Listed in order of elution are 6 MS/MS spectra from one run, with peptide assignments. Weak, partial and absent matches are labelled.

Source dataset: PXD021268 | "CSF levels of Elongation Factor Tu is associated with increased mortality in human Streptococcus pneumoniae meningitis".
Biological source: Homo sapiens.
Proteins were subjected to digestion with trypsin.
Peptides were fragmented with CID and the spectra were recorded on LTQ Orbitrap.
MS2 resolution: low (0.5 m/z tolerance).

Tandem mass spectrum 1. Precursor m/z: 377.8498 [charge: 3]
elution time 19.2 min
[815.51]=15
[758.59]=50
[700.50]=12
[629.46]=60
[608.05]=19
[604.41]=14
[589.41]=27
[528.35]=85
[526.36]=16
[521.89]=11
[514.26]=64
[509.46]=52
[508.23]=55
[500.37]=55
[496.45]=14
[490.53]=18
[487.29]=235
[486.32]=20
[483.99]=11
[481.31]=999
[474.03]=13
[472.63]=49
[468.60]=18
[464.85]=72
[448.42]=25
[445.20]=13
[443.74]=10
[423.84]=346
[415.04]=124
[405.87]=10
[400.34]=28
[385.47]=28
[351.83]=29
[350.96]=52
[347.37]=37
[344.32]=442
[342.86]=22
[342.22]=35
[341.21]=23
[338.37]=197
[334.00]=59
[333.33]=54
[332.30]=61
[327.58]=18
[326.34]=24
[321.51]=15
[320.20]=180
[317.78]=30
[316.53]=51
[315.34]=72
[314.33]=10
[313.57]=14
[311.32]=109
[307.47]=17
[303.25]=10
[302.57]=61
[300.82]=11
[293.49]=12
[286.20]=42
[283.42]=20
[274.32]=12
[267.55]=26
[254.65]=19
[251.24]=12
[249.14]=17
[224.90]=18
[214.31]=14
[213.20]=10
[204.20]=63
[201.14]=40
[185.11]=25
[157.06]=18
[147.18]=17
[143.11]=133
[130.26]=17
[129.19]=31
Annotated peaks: 129.19 is y1-H2O; 143.11 is a1; 204.20 is y2; 286.20 is b2; 342.86 is b5^2; 400.34 is b6^2; 415.04 is y7-H2O^2 or b3; 423.84 is y7^2; 448.42 is y4; 464.85 is b7^2; 481.31 is y8^2; 528.35 is b4
Candidates, best first:
* (+57.02)-LDELRDEGK 75%
* another sequence or form 25%

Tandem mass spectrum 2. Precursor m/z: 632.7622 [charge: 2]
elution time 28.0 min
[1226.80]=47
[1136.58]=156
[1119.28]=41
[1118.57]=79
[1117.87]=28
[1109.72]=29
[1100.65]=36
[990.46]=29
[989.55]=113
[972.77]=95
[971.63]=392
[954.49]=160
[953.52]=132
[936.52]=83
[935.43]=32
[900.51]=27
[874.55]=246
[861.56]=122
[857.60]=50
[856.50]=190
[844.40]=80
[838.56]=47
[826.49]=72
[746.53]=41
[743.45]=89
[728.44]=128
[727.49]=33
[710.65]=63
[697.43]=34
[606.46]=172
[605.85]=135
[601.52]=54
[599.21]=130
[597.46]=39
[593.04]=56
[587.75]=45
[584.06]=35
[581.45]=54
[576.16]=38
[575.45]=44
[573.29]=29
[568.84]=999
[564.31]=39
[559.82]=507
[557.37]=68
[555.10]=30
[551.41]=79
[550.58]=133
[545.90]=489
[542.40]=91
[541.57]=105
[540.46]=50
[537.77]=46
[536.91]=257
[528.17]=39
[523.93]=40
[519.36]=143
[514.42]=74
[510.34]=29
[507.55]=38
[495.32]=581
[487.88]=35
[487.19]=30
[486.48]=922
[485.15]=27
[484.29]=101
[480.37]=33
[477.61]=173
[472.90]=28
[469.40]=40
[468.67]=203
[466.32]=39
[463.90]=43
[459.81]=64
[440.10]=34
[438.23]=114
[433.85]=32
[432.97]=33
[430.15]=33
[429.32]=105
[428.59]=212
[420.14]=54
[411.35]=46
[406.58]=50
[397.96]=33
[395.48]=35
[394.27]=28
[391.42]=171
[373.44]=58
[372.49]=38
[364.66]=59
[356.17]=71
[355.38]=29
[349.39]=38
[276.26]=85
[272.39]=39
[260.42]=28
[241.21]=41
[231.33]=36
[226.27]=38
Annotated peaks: 276.26 is b2; 391.42 is y3-NH3; 411.35 is b3-H2O; 429.32 is b3; 430.15 is b3+i; 486.48 is b8^2 or y8-H2O^2; 495.32 is y8^2; 514.42 is a4; 519.36 is y4-H2O; 581.45 is b5-H2O; 599.21 is b5; 728.44 is b6; 953.52 is b8-H2O; 954.49 is b8-NH3; 971.63 is b8; 972.77 is b8+i; 989.55 is y8; 990.46 is y8+i; 1118.57 is b9
Candidates, best first:
* FKDLGEENFK with a calcium ion in place of two protons (+37.947 Da); the site is not settled 90%

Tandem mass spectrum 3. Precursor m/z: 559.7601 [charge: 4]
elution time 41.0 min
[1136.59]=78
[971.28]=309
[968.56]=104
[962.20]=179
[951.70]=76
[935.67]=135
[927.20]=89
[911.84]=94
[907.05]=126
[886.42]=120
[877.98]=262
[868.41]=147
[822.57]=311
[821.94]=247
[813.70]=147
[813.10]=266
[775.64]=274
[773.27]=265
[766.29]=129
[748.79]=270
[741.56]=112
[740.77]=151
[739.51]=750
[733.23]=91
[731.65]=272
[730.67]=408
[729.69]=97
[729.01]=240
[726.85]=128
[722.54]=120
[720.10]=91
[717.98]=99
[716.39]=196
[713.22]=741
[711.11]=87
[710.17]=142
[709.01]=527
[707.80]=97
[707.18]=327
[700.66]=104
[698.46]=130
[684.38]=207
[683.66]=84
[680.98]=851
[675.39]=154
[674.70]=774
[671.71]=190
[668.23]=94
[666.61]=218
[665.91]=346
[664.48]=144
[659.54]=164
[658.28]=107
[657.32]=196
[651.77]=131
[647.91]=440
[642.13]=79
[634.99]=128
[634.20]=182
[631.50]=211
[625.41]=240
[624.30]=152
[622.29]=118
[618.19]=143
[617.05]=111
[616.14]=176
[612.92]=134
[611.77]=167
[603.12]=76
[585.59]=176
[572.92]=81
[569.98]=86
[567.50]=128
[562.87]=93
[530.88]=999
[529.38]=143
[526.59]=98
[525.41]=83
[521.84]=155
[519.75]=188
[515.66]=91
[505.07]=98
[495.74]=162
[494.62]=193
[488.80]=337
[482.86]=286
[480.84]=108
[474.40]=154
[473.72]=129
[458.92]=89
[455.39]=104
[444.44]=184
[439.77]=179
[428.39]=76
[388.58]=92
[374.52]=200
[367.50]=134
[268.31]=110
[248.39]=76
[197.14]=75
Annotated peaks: 197.14 is b2; 268.31 is a3; 367.50 is b4; 374.52 is y4; 567.50 is b11^2; 631.50 is b12^2; 665.91 is b13-H2O^2; 674.70 is y7; 729.01 is y14^2; 775.64 is y8; 935.67 is y18^2; 951.70 is b19-H2O^2; 971.28 is y19^2
Candidates, best first:
* VPVAVQGEDTVQSLTQGDGVAK with a calcium ion in place of two protons (+37.947 Da) (unlocalised) 90%

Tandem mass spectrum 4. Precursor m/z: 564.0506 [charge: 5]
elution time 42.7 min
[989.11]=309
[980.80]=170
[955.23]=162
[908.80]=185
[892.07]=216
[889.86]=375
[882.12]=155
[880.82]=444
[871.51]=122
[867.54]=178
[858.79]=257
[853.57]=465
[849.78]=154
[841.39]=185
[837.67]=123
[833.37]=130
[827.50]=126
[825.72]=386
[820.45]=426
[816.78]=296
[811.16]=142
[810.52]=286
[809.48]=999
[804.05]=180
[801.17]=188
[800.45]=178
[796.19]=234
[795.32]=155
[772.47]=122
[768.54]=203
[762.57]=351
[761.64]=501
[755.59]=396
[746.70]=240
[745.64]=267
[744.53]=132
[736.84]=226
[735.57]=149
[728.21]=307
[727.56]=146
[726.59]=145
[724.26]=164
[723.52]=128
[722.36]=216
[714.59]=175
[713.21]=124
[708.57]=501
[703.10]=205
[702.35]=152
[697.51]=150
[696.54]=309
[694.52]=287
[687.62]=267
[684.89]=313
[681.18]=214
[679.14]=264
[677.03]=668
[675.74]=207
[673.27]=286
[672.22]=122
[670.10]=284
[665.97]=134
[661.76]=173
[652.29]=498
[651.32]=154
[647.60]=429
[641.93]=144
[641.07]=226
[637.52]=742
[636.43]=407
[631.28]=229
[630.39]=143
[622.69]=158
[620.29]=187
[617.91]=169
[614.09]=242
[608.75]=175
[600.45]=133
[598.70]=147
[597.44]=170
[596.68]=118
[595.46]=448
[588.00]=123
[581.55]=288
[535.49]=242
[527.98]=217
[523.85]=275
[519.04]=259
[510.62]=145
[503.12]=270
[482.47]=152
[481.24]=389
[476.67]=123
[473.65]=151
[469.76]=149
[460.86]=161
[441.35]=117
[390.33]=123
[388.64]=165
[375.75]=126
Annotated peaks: 535.49 is y4; 595.46 is b5; 636.43 is y5; 684.89 is b17^3; 694.52 is b6; 708.57 is y17^3; 761.64 is b19^3; 809.48 is b7 or y13^2; 889.86 is y14^2; 955.23 is y15^2
Candidates, best first:
* LVRPEVDVMC(+57.02)TAFHDNEETFLKK and a calcium ion in place of two protons (+37.947 Da), position not fixed by the fragments 90%

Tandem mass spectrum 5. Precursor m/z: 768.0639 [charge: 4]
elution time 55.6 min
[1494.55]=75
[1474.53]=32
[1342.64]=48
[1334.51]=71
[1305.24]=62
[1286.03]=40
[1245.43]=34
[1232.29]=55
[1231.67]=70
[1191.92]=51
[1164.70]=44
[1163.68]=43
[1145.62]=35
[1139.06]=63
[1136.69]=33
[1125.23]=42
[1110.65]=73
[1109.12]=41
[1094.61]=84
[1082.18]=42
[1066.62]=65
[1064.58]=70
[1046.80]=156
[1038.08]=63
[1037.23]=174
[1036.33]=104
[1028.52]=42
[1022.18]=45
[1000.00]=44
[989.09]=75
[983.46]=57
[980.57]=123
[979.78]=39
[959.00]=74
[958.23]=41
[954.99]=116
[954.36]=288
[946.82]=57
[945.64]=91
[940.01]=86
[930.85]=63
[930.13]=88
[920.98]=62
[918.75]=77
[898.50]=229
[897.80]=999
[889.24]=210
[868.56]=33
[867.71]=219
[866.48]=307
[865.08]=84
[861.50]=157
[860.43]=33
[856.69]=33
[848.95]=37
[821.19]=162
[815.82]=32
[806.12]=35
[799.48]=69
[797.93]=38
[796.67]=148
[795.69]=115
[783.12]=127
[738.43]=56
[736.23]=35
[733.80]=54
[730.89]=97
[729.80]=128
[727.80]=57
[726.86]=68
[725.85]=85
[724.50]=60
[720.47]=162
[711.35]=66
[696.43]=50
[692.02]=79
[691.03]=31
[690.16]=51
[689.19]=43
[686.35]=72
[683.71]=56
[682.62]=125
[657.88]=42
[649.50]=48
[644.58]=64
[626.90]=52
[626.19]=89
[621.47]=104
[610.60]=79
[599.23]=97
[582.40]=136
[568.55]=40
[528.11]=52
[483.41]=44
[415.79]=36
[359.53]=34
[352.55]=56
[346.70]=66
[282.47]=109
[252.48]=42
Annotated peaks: 626.19 is b13^2; 720.47 is y12^2; 796.67 is y6; 866.48 is y7-NH3; 945.64 is y16^2; 980.57 is y8; 1066.62 is b11
Candidates, best first:
* TAGTSGC(+57.02)SKESLAYSESEWGPSLDDYDR as its M+1 isotope 55%
* another sequence or form 45%

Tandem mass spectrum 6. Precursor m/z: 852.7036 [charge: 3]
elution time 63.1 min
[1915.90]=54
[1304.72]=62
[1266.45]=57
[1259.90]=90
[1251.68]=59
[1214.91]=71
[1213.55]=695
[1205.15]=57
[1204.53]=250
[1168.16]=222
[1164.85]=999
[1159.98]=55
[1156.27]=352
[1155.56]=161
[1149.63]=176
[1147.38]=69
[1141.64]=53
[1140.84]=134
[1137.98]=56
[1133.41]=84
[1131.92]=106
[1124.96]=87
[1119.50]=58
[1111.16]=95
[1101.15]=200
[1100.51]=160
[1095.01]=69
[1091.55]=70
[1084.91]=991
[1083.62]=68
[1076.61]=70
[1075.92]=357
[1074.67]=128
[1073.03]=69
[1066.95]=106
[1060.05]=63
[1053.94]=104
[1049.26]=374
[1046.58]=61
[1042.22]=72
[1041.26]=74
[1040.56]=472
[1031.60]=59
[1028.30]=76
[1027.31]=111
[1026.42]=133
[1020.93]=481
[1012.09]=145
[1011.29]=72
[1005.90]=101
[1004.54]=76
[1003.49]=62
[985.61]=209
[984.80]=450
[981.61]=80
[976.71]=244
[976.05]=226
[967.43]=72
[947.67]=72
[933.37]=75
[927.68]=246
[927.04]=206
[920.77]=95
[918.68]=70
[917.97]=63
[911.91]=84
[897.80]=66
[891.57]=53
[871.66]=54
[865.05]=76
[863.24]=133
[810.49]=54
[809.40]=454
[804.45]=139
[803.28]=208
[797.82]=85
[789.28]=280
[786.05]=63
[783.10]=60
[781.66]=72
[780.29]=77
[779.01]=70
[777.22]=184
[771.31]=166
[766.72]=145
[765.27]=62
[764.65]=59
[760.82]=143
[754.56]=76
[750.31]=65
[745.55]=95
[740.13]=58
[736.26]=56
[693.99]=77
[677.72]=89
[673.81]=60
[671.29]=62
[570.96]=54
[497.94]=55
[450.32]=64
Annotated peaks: -
Candidates, best first: none found